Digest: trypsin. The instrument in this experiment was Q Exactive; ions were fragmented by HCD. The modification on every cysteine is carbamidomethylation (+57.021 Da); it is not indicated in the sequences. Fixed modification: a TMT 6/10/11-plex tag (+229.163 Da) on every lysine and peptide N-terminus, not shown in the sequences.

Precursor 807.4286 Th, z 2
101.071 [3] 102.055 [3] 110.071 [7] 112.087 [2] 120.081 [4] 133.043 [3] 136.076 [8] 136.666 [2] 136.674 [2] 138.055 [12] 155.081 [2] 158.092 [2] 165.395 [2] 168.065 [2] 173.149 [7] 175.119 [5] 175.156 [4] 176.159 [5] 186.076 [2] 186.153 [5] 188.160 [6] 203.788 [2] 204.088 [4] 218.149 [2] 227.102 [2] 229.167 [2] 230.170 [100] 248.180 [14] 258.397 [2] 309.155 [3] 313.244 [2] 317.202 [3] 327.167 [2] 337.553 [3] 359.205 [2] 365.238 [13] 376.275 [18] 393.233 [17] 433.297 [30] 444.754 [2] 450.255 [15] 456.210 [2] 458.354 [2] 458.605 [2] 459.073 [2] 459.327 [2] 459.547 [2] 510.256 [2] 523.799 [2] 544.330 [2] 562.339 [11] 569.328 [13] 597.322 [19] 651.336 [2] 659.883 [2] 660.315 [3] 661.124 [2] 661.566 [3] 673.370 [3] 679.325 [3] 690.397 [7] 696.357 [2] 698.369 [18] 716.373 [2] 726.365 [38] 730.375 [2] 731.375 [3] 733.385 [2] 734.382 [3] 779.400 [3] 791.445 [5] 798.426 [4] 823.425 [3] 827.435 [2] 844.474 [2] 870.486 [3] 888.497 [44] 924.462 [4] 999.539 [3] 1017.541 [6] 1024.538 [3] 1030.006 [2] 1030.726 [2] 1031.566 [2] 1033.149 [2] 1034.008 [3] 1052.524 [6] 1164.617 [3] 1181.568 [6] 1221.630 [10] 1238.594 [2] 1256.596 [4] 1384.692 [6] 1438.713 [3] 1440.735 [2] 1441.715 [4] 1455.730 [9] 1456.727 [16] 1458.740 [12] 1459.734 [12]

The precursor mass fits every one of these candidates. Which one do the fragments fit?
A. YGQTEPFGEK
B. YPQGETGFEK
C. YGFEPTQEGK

Answer: C
b and y ions matched: 8 for A, 4 for B and 19 for C.

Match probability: 99%
Fragment annotation:
| m/z | ion |
|---|---|
| 101.071 | imm Q |
| 102.055 | imm E |
| 120.081 | imm F |
| 136.076 | imm Y |
| 227.102 | internal EP |
| 230.170 | cleaved tag |
| 309.155 | internal PTQ-H2O |
| 327.167 | internal PTQ |
| 365.238 | a1 |
| 376.275 | y1 |
| 393.233 | b1 |
| 433.297 | y2 |
| 444.754 | y6(2+) |
| 450.255 | b2 |
| 456.210 | internal EPTQ |
| 544.330 | y3-H2O |
| 562.339 | y3 |
| 569.328 | a3 |
| 597.322 | b3 |
| 673.370 | y4-NH3 |
| 690.397 | y4 |
| 698.369 | a4 |
| 726.365 | b4 |
| 791.445 | y5 |
| 798.426 | precursor-H2O(2+) |
| 823.425 | b5 |
| 870.486 | y6-H2O |
| 888.497 | y6 |
| 924.462 | b6 |
| 999.539 | y7-H2O |
| 1017.541 | y7 |
| 1052.524 | b7 |
| 1164.617 | y8 |
| 1181.568 | b8 |
| 1221.630 | y9 |
| 1238.594 | b9 |